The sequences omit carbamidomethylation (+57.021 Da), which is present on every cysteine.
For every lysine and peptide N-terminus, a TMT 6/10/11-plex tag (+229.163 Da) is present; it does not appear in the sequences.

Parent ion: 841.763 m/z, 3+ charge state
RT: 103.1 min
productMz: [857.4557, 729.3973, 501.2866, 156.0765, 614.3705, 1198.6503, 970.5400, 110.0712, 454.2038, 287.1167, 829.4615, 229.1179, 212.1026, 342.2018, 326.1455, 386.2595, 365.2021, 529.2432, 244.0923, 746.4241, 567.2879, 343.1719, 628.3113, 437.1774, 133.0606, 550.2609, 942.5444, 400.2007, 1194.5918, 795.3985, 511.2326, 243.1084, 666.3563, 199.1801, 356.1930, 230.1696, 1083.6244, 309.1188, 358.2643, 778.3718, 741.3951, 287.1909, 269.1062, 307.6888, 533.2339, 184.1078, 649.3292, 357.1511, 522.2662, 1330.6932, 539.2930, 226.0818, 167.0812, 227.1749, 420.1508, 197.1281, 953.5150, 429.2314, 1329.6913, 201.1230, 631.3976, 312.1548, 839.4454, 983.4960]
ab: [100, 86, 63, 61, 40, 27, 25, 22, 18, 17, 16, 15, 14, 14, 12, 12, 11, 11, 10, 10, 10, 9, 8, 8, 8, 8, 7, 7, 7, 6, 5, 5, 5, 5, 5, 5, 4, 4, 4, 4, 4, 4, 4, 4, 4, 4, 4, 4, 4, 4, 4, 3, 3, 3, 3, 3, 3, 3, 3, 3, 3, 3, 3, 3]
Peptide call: GVDLDQLLDMPNNQLVELMH, 0.99
Intensity explained: 86%
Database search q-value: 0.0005
Protein's organism: Drosophila melanogaster
Observed mass: 2522.267 Da
Peptide ends: one end was not made by the enzyme
Order taken from the database: P11-N12, N13-Q14
Fragment annotation:
857.4557  b6+
729.3973  b5+
501.2866  b3+
156.0765  y1+
614.3705  b4+
1198.6503  b9+
970.5400  b7+
110.0712  immonium H
454.2038  int. PNNQ
287.1167  y2+
829.4615  a6+
229.1179  int. DL
212.1026  int. PN
342.2018  int. LLD
326.1455  int. PNN
386.2595  b2+
529.2432  y4+
244.0923  int. DQ
567.2879  int. PNNQL
628.3113  y5+
942.5444  a7+
400.2007  y3+
1194.5918  y10+
511.2326  y4-H2O+
243.1084  int. NQ
666.3563  int. PNNQLV
199.1801  int. LL-CO
356.1930  int. NQL
230.1696  tag ion
1083.6244  b8+
358.2643  a2+
741.3951  y6+
287.1909  b1+
269.1062  y2-H2O+
184.1078  int. PN-CO
357.1511  int. NNQ
1330.6932  b10+ isotope
227.1749  int. LL
953.5150  b7-NH3+
1329.6913  b10+
201.1230  int. DL-CO
839.4454  b6-H2O+
983.4960  y8+

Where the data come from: In terms of species, the sample is from Drosophila melanogaster. Sample details: material: embryos; time: 18-24 h after egg laying; extract: anti-HA immunoprecipitation; mixed conditions: BRWD3-HA IP and Oregon-R control IP, 3 replicates each. The digesting enzyme was trypsin. The instrument was Orbitrap Fusion, and the fragmentation method was HCD.